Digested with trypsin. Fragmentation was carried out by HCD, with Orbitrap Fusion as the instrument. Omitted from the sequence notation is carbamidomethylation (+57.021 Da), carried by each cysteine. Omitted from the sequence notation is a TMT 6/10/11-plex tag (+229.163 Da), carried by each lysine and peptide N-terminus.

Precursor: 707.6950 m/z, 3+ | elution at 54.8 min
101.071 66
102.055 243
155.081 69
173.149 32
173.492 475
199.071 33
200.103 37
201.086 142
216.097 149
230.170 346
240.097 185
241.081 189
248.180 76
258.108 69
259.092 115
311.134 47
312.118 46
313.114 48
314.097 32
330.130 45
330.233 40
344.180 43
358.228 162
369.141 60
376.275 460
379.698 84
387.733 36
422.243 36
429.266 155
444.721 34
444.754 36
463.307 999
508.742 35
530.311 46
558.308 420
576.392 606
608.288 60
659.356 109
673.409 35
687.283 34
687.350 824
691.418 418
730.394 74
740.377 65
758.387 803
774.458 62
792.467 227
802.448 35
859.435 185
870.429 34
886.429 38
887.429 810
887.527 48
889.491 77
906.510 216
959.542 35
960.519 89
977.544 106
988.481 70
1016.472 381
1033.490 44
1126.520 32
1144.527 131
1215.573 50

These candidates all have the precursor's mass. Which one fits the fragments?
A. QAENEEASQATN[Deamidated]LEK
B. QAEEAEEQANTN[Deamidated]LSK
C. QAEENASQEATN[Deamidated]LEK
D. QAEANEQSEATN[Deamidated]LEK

B, sequence QAEEAEEQANTN[Deamidated]LSK. Series b and y, matched ions: 4 for A, 16 for B, 5 for C and 4 for D.

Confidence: 0.99
Fragment matches:
101.071	imm Q
102.055	imm E
200.103	internal QA
201.086	internal AE
216.097	internal NT
230.170	intact tag
240.097	internal EQ-H2O
241.081	internal EE-H2O
258.108	internal EQ
259.092	internal EE
312.118	internal AEE-H2O
330.130	internal AEE
330.233	a1
358.228	b1
376.275	y1
387.733	y5-H2O 2+
429.266	b2
444.754	y6-H2O 2+
463.307	y2
530.311	a3
558.308	b3
576.392	y3
659.356	a4
673.409	y4-H2O
687.350	b4
691.418	y4
730.394	a5
740.377	b5-H2O
758.387	b5
774.458	y5-H2O
792.467	y5
859.435	a6
887.429	b6
906.510	y6
959.542	y7-H2O
960.519	y7-NH3
977.544	y7
988.481	a7
1016.472	b7
1126.520	b8-H2O
1144.527	b8
1215.573	b9